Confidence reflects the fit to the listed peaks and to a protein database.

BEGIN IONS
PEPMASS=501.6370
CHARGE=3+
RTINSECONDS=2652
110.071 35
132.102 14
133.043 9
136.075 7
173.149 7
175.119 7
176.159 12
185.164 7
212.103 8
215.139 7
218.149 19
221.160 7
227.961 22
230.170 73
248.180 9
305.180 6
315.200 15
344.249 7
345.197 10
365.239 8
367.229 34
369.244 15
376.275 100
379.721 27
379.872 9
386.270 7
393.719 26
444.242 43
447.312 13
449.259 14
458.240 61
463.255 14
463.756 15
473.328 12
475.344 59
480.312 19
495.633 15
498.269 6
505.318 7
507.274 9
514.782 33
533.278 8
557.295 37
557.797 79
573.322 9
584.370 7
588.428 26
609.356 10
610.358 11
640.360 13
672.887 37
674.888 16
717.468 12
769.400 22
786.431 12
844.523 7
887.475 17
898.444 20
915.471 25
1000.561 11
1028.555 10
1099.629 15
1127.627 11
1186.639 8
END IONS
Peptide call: (+229.16)-RPSSEELVK(+229.16)
Match confidence: high
Not ruled out: -
Mods: a TMT 6/10/11-plex tag on the N-terminus and a TMT 6/10/11-plex tag on K9
Chemical formula: C60[13C]8H117N15[15N]2O20
Error: +1.5 ppm
Bonds covered: 5 of 8
Protein's organism: Drosophila melanogaster
Measured neutral mass: 1501.889 Da
Residues whose order the peaks leave open: P2-E5
Peaks accounted for: [(230.170, "whole tag"), (376.275, "y1"), (386.270, "b1"), (393.719, "b5^2"), (458.240, "b6^2"), (475.344, "y2"), (495.633, "precursor-18^3"), (514.782, "b7^2"), (588.428, "y3"), (640.360, "b4-17"), (717.468, "y4"), (769.400, "b5-17"), (786.431, "b5"), (887.475, "a6"), (898.444, "b6-17"), (915.471, "b6"), (1000.561, "a7"), (1028.555, "b7"), (1099.629, "a8"), (1127.627, "b8")]

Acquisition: This sample is of Drosophila melanogaster origin. Experimental condition: material: embryos; time: 18-24 h after egg laying; extract: anti-HA immunoprecipitation; mixed conditions: BRWD3-HA IP and Oregon-R control IP, 3 replicates each. Peptides were generated by digestion with trypsin. Acquired on Orbitrap Fusion with HCD.